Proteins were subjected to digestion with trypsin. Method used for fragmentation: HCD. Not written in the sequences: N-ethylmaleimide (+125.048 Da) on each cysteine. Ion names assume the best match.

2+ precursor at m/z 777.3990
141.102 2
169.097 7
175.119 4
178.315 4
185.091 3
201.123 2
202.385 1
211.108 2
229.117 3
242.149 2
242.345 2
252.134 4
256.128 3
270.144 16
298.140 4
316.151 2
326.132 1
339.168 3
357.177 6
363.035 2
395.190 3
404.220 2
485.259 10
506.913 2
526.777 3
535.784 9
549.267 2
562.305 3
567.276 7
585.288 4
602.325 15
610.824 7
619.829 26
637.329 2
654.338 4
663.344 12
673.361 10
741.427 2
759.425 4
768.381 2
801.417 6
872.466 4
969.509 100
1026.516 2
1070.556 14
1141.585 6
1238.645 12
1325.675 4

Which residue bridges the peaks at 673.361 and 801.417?
Observed difference: 128.056. Matching residue: glutamine (Q). Residue mass: 128.059.

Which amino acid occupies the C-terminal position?
The residue is arginine (R).

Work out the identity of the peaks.
- 175.119: y1
- 404.220: y4
- 602.325: y6
- 673.361: y7
- 801.417: y8
- 872.466: y9
- 969.509: y10
- 485.259: y10++
- 1070.556: y11
- 535.784: y11++
- 1141.585: y12
- 1238.645: y13
- 619.829: y13++
- 1325.675: y14
- 663.344: y14++
- 229.117: b2
- 316.151: b3
- 585.288: b6
- 526.777: y11-H2O++
- 610.824: y13-H2O++
- 654.338: y14-H2O++
- 211.108: b2-H2O
- 298.140: b3-H2O
- 395.190: b4-H2O
- 567.276: b6-H2O
- 201.123: a2
- 768.381: precursor-H2O++
- 141.102: int. PA-CO
- 169.097: int. PA
- 185.091: int. SP
- 252.134: int. PAT-H2O
- 256.128: int. SPA
- 270.144: int. PAT
- 357.177: int. SPAT

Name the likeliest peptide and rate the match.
{"EVSPATPAQAPTATGR": "firm, 99%"}

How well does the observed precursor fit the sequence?
Computed m/z 777.3995, giving -0.7 ppm error.

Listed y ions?
y1, y4, y6, y7, y8, y9, y10, y11, y12, y13 and y14.

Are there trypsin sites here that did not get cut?
No, none.

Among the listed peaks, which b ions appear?
b2, b3 and b6.